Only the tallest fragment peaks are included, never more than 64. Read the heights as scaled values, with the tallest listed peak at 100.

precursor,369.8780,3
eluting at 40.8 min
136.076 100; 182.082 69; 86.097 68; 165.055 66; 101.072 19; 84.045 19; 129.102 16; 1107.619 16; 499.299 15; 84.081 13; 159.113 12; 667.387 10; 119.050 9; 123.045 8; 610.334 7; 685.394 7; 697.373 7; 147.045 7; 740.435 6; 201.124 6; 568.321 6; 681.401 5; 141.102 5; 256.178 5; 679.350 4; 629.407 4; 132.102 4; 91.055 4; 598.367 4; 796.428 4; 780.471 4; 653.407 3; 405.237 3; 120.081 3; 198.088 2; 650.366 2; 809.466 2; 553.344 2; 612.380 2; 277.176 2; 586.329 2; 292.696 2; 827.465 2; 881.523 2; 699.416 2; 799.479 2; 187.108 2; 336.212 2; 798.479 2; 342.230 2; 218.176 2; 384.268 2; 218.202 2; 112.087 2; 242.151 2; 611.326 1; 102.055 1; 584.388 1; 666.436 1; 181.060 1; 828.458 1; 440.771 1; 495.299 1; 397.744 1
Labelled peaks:
  136.076 immonium Y
  182.082 y1
  86.097 immonium L/I
  101.072 immonium Q
  84.045 immonium Q-NH3
  499.299 b4
  84.081 immonium K-NH3
  159.113 int. SV-CO
  740.435 b6
  256.178 b2
  405.237 b7-H2O^2
  120.081 b2-NH3^2
  809.466 b7-H2O
  612.380 b5
  827.465 b7
  799.479 a7
  187.108 int. SV
  384.268 b3
  112.087 immonium R-NH3
  242.151 int. IQ
  584.388 a5
Top candidate: RVKDIQSVY
Match confidence: 99%
Monoisotopic mass: 1106.6084 Da
Mass error: +3.4 ppm
Share of listed intensity explained: 59%
Cleavages seen: 7 of 8
Organism: Homo sapiens
Observed mass: 1106.612 Da
Stretches of unproven order: R1-V2

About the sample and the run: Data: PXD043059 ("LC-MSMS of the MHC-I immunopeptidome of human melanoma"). Material from Homo sapiens was analysed. Experimental condition: extract: MHC class I immunoprecipitated peptides. No protease was added before measurement. Instrument used: orbitrap.